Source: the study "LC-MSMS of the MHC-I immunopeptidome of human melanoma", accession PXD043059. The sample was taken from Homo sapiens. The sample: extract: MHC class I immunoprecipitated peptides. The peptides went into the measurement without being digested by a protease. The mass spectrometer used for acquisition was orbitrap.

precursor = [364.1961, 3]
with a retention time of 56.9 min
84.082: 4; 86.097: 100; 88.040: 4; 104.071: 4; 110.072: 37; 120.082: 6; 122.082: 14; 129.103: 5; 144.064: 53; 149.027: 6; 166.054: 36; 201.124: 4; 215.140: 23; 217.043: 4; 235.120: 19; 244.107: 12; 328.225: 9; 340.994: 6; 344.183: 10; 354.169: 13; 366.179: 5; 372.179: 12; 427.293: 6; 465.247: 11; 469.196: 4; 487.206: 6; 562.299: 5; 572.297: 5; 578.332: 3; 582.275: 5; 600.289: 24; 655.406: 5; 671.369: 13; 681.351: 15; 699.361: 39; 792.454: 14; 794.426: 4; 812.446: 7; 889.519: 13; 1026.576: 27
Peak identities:
- y1 +M[+15.9949], 166.054
- b2 +HP, 235.120
- b3 +H, 372.179
- b4 +D, 487.206
- b4^2+, 244.107
- b5 +L, 600.289
- b6 +V, 699.361
- b7 +I, 812.446
- y2-CH4SO, 215.140
- y3-CH4SO, 328.225
- y4-CH4SO, 427.293
- y6-CH4SO, 655.406
- y8-CH4SO, 889.519
- b3-H2O, 354.169
- b4-H2O, 469.196
- b5-H2O, 582.275
- b6-H2O, 681.351
- b7-H2O, 794.426
- a3, 344.183
- a5, 572.297
- a6, 671.369
- HDL internal, 366.179
- HDLV internal, 465.247
- PHDLV internal, 562.299
- L/I immonium, 86.097
- D immonium, 88.040
- H immonium, 110.072
Sequence: HPHDLVILM[+15.9949]
Confidence: very high
Precursor error: +2.2 ppm
Explained intensity: 75%
Bond coverage: 7 of 8
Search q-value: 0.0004
Organism: Homo sapiens
Neutral mass: 1089.566 Da